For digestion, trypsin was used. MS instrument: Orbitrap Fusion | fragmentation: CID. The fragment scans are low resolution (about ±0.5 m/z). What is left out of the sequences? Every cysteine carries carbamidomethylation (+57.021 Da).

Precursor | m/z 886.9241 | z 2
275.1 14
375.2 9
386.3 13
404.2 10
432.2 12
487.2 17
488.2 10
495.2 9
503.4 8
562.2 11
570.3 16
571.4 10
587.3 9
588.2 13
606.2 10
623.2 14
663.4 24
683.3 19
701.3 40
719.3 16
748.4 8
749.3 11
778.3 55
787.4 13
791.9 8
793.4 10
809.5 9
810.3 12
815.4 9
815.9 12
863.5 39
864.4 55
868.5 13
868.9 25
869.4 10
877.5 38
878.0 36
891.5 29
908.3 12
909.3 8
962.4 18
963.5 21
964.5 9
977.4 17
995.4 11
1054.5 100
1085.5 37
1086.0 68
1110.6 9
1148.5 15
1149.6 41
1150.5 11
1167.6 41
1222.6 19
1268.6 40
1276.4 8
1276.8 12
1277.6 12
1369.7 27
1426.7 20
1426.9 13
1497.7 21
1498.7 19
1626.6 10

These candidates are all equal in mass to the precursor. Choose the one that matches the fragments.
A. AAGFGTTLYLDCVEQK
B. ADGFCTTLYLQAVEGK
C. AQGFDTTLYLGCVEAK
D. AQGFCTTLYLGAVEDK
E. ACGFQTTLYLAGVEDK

A

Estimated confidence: 0.99
Ions assigned:
y2: 275.1
b5-H2O or y3-H2O: 386.3
y3 or b5: 404.2
b6-H2O: 487.2
y4: 503.4
b7-H2O: 588.2
b7: 606.2
y5: 663.4
b8-H2O: 701.3
b8: 719.3
y6: 778.3
y13++: 787.4
y14++: 815.9
b9-H2O: 864.4
parent-H2O++: 877.5
y7: 891.5
y8: 1054.5
b11: 1110.6
y9: 1167.6
y10: 1268.6
y11: 1369.7
y12: 1426.7
b14: 1498.7